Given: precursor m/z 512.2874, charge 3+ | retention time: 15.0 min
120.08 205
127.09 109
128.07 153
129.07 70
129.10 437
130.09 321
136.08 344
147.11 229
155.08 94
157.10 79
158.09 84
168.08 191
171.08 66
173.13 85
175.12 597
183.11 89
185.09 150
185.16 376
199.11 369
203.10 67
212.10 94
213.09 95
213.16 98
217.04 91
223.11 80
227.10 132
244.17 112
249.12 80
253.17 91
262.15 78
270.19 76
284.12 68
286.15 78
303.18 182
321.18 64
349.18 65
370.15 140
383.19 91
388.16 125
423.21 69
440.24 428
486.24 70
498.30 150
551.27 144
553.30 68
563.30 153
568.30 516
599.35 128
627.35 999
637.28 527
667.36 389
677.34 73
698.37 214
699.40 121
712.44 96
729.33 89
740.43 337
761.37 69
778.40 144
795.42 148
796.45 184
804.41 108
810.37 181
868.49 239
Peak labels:
y1 +R 175.12
y2 +Q 303.18
y3 +H 440.24
y4 +Q 568.30
y5 +V 667.36
y6 +Q 795.42
b4 498.30
b5 +E 627.35
b6 +I 740.43
b7 +Q 868.49
y1-NH3 158.09
y2-NH3 286.15
y3-NH3 423.21
y4-NH3 551.27
y6-NH3 778.40
b2-NH3 253.17
b2-NH3++ 127.09
a5 599.35
a6 712.44
Suggested sequence: IRVEEIQVQHQR [secure, 99%]
Modifications: none; Chemical formula: C65H111N23O20; Calculated mass: 1533.8376 Da; Matched intensity: 42%; Cleavages seen: 8 of 11; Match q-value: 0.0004; Taxon: Mus musculus; Neutral mass: 1533.840 Da

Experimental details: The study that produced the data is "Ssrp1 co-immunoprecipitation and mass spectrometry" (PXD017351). The sample derives from Mus musculus. Anti-HA magnetic bead immunoprecipitation from cell lysates, SDS elution, SDS-PAGE, digestion and labelling; EASY-nLC 1200 coupled to Q Exactive HF-X; searched with Proteome Discoverer 2.2. Digestion protease: trypsin. MS2 fragmentation method: HCD.